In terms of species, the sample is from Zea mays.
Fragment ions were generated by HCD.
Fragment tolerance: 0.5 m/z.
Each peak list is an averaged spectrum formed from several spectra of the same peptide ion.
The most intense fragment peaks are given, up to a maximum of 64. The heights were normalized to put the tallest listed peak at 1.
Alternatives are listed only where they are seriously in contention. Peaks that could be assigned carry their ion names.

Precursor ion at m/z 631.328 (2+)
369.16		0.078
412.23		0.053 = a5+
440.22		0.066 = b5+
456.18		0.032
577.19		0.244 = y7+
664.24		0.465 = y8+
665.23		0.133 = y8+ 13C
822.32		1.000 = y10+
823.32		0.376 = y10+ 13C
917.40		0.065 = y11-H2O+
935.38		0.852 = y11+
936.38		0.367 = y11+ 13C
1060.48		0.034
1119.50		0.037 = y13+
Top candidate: AAAILSASGGSGGSR
ID confidence: 90%
Elemental formula: C50H88N18O20; Calculated mass: 1260.6422 Da; Share of listed intensity explained: 96%